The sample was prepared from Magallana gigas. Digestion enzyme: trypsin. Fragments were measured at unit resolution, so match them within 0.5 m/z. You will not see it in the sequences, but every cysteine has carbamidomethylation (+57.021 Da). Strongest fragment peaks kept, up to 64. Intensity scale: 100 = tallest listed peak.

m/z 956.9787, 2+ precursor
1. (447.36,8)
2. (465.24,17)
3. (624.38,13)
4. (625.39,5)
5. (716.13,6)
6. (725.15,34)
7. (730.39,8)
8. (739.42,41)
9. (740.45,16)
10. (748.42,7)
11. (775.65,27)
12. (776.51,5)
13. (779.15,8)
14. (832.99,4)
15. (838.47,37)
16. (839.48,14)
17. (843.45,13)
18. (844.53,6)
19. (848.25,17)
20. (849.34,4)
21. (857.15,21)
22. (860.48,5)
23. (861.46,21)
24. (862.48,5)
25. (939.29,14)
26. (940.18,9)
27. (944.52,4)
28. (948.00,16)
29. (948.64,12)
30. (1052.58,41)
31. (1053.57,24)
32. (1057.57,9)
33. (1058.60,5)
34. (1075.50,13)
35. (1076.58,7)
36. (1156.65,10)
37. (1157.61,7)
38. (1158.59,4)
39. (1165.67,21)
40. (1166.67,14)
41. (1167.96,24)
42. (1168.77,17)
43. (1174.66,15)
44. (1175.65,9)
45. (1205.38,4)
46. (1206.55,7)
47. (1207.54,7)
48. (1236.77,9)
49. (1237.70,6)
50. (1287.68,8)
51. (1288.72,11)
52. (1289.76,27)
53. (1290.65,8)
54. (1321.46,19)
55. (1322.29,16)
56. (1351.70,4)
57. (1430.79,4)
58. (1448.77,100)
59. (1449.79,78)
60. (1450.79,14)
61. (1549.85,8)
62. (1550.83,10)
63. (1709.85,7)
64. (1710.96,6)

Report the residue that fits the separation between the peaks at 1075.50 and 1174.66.
Difference 99.16, in line with valine (V) (residue mass 99.07).

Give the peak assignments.
mz,ion
624.38,y6
739.42,y7
838.47,y8
1052.58,y10
1165.67,y11
1236.77,y12
1351.70,y13
1448.77,y14
725.15,y14++
1549.85,y15
775.65,y15++
857.15,y16++
465.24,b4
748.42,b7
861.46,b8
1075.50,b10
1174.66,b11
1289.76,b12
1709.85,b16
1430.79,y14-H2O
447.36,b4-H2O
730.39,b7-H2O
843.45,b8-H2O
944.52,b9-H2O
1057.57,b10-H2O
1156.65,b11-H2O
948.00,prec-H2O++
625.39,y6 isotope
740.45,y7 isotope
839.48,y8 isotope
844.53,b8-H2O isotope
862.48,b8 isotope
1053.57,y10 isotope
1058.60,b10-H2O isotope
1076.58,b10 isotope
1157.61,b11-H2O isotope
1166.67,y11 isotope
1175.65,b11 isotope
1237.70,y12 isotope
1290.65,b12 isotope
1449.79,y14 isotope
1710.96,b16 isotope

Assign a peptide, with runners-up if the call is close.
1. AEYTPDALTLVDSSFVGK (0.99)

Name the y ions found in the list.
y6, y7, y8, y10, y11, y12, y13, y14, y15 and y16.